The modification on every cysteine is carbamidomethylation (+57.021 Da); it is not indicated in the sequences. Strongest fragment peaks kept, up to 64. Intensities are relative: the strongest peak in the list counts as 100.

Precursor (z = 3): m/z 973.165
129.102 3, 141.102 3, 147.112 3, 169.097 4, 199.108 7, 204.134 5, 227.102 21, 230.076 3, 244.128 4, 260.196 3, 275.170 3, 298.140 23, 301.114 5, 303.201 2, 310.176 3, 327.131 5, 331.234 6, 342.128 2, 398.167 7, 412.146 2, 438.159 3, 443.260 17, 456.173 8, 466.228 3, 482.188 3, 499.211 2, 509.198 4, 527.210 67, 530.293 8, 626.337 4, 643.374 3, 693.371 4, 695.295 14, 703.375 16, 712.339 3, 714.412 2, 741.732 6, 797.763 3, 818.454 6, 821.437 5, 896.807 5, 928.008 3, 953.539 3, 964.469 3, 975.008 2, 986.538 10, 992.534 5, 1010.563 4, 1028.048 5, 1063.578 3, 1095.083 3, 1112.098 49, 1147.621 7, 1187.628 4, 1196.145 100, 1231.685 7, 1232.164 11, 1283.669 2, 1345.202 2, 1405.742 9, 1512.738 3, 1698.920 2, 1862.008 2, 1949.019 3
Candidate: GGDPEAPAPAAERPPVPGPGSGPAAALSPAAGK, very strong, 99%
Modified residues: none
Chemical formula: C127H201N37O42
Cleavages seen: 22 of 32
Neutral mass: 2916.473 Da
Residues the ladder does not order: G1-D3, P14-V16, P17-G18, P19-S21, P23-A25, P29-A30
Peaks accounted for:
147.112  y1
204.134  y2
275.170  y3
443.260  y5
530.293  y6
643.374  y7
714.412  y8
953.539  y11
1010.563  y12
626.337  y15++
1405.742  y17
703.375  y17++
1698.920  y20
928.008  y21++
992.534  y22++
1028.048  y23++
1063.578  y24++
1112.098  y25++
1147.621  y26++
1196.145  y27++
896.807  y30+++
230.076  b3
327.131  b4
456.173  b5
527.210  b6
695.295  b8
1512.738  b16
129.102  y1-H2O
1187.628  y27-NH3++
438.159  b5-H2O
509.198  b6-H2O
499.211  a6
141.102  AP-CO internal
169.097  AP internal
199.108  PE-CO internal
227.102  PE internal
298.140  PEA internal
342.128  DPE internal
466.228  PEAPA internal

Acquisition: Species sampled: Homo sapiens. Method used for fragmentation: HCD.